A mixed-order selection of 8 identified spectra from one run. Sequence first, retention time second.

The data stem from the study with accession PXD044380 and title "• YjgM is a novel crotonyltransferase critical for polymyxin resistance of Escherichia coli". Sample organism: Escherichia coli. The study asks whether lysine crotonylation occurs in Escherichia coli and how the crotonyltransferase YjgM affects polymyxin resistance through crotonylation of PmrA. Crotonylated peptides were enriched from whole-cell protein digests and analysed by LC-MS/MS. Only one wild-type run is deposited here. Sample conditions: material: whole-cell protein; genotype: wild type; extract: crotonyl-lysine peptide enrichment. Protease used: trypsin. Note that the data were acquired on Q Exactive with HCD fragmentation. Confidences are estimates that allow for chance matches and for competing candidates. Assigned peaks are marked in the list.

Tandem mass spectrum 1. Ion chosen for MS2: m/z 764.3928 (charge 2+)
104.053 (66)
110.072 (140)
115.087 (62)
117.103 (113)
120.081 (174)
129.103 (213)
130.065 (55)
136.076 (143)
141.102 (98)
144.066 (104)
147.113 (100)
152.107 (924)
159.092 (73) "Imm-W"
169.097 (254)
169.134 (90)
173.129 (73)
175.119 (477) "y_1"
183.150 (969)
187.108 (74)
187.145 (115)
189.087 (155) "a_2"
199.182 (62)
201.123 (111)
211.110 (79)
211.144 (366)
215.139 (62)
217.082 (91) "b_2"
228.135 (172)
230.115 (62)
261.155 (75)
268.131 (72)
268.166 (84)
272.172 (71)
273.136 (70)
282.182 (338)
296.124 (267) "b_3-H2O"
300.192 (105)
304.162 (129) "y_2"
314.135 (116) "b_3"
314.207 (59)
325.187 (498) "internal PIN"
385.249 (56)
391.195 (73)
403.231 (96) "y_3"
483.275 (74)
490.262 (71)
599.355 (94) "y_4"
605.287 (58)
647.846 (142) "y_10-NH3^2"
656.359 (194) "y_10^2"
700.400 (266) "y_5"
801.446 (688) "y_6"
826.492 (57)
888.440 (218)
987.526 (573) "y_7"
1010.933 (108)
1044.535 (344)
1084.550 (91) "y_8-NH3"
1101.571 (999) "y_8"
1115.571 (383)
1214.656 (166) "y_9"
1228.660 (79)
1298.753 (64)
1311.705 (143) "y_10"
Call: DTPINWTTK[Crotonyl]VER
How sure: 99%
Other possibilities: none in contention
tR = 31.9 min

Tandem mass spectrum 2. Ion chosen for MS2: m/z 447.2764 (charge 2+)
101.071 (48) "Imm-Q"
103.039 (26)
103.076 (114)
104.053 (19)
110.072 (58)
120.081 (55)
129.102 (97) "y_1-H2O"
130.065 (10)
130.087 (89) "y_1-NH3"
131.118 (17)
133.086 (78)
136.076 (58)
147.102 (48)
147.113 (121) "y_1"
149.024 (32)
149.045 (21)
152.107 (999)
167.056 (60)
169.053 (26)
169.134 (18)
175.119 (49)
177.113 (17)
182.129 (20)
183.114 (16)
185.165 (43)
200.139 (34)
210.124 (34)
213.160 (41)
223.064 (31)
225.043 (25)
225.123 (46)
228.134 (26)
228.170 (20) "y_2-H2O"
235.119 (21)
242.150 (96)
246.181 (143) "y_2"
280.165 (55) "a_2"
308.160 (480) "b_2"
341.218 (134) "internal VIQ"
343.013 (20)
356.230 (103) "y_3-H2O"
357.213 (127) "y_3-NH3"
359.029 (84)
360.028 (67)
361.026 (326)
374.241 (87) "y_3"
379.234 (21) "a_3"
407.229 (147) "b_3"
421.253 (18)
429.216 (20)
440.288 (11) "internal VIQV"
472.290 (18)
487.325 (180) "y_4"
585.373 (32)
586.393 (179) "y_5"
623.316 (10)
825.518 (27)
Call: [Gln->pyro-Glu]-QK[Crotonyl]VIQVK
How sure: 99%
Other possibilities: none in contention
tR = 20.4 min

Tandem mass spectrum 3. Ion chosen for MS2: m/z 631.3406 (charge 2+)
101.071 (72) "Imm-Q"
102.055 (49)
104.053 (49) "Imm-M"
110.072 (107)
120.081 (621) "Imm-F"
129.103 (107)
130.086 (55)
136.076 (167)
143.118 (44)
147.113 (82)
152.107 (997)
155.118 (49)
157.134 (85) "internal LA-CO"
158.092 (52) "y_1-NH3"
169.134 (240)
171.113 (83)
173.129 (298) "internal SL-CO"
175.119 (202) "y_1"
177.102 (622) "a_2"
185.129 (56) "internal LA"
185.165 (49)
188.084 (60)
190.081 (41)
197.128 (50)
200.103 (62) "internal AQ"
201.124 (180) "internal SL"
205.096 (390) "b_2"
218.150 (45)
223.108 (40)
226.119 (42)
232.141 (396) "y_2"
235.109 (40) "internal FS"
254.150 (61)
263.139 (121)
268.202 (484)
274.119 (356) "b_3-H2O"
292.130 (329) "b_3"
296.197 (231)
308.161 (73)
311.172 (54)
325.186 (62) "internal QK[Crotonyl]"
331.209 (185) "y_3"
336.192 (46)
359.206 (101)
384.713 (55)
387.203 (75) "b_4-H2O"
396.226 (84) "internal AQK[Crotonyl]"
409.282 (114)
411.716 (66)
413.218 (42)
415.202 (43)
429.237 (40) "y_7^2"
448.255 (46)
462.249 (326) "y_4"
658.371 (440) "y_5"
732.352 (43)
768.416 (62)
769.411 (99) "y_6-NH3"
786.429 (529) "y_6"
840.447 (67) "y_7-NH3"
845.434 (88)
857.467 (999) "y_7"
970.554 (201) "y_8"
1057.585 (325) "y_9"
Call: GFSLAQK[Crotonyl]MVGR
How sure: 99%
Other possibilities: none in contention
tR = 32.4 min

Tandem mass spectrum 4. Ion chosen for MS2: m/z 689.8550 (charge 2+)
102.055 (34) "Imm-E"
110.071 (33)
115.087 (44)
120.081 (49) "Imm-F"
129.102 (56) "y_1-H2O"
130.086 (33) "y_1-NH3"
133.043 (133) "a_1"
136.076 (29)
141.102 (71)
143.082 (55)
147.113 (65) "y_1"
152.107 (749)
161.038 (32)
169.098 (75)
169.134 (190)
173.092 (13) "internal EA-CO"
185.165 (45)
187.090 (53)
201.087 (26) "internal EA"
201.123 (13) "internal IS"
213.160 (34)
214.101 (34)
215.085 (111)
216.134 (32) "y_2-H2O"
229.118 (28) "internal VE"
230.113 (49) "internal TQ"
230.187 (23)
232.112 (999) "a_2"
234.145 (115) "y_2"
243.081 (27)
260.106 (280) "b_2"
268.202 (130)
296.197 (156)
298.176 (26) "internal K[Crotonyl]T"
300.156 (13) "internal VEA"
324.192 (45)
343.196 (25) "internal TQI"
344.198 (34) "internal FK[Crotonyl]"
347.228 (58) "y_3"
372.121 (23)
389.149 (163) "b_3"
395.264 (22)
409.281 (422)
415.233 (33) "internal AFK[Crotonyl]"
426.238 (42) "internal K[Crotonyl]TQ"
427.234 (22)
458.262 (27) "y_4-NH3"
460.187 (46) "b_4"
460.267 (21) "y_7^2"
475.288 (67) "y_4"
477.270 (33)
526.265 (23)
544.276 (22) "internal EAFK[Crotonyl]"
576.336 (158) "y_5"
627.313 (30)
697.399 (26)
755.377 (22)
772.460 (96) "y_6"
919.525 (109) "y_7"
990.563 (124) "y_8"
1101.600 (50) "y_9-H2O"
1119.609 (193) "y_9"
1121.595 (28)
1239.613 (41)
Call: C[Carbamidomethyl]VEAFK[Crotonyl]TQISK
How sure: 99%
Other possibilities: none in contention
tR = 20.8 min

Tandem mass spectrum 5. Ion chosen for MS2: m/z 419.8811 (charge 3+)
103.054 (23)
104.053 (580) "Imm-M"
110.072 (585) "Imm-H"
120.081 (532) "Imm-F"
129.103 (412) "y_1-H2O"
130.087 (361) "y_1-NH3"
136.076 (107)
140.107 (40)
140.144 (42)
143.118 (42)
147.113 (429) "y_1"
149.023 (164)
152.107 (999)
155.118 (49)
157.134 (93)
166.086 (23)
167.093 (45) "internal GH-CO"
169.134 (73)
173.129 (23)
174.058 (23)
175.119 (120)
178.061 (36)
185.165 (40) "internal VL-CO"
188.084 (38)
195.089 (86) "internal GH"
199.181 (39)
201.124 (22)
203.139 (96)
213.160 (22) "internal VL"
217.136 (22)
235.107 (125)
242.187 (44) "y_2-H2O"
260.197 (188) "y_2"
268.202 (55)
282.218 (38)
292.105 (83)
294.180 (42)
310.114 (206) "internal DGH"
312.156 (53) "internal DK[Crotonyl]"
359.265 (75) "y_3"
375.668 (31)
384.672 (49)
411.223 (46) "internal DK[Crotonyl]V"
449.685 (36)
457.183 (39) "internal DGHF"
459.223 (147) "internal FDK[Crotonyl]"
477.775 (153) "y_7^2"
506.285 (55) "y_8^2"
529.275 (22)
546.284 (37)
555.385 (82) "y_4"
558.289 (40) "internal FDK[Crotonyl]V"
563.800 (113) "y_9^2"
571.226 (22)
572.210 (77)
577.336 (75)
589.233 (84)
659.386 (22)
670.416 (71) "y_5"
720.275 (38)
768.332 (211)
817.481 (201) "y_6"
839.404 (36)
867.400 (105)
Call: MDGHFDK[Crotonyl]VLK
How sure: 99%
Other possibilities: none in contention
tR = 18.7 min

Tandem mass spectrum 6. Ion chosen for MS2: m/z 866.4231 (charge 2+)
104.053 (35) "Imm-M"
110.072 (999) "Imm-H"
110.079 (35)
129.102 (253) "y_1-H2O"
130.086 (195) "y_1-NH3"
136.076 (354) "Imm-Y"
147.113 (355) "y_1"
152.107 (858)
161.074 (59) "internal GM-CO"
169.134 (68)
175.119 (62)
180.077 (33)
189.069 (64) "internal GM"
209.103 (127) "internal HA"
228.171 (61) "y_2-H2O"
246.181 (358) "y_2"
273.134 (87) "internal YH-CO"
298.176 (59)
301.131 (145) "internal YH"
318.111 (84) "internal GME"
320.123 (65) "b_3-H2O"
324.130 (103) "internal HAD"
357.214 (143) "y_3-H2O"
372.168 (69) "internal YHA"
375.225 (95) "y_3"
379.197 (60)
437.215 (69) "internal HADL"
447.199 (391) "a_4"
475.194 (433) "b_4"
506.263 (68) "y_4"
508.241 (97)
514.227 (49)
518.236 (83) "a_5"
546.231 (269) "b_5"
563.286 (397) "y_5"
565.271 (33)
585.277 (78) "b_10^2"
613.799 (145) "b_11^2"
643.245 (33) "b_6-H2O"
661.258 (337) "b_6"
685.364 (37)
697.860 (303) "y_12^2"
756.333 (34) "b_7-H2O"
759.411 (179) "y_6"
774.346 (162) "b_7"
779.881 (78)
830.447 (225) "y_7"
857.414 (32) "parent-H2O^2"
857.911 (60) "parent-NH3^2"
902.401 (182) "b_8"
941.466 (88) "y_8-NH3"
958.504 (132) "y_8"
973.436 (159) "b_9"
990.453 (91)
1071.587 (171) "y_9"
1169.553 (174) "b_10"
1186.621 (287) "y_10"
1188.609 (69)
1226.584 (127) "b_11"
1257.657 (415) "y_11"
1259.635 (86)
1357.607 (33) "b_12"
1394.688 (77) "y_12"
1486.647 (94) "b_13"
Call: SSYHADLQAK[Crotonyl]GMEVK
How sure: 99%
Other possibilities: none in contention
tR = 17.1 min

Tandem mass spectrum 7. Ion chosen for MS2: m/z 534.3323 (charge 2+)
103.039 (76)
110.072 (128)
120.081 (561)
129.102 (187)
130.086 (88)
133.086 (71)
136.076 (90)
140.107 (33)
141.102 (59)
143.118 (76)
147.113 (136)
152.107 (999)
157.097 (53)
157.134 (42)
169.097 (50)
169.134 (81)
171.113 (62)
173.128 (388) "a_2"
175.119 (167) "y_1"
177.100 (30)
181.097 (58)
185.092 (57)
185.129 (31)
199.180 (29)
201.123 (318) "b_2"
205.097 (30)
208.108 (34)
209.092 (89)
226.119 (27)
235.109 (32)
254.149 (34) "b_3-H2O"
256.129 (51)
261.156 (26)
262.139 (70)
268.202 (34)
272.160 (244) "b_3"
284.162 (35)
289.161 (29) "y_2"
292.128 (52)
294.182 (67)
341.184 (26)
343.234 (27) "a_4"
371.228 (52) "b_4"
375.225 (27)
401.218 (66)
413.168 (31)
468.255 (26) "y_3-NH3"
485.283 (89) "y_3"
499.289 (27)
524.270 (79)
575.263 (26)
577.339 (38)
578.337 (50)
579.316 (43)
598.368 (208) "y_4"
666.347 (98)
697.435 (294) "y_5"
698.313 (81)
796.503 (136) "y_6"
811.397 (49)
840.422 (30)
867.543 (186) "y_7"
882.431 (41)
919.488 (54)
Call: SLAVVIK[Crotonyl]NR
How sure: 99%
Other possibilities: none in contention
tR = 20.9 min

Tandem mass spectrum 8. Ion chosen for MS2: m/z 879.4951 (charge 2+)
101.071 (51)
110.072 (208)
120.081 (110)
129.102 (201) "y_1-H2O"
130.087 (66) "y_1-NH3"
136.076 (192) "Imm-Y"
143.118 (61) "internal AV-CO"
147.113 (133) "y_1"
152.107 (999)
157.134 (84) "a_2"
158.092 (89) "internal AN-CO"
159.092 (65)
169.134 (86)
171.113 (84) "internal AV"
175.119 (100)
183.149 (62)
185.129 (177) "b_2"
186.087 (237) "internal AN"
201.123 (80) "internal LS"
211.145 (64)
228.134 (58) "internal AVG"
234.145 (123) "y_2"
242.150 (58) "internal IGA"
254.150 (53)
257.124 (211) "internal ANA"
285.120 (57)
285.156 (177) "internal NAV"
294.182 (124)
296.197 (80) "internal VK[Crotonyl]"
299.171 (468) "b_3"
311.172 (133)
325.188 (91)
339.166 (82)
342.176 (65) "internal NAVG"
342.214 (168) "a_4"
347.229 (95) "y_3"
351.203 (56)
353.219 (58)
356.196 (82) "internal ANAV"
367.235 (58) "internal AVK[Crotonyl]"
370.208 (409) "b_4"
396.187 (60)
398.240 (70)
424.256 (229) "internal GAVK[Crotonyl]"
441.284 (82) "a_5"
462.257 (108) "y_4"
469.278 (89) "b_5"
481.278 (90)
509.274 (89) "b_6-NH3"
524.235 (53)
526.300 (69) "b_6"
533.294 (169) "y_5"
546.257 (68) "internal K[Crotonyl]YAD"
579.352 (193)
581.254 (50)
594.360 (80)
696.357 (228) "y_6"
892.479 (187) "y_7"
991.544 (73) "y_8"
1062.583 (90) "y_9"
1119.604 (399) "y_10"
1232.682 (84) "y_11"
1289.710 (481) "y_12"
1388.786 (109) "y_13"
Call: LANAVGIGAVK[Crotonyl]YADLSK
How sure: 99%
Other possibilities: none in contention
tR = 36.9 min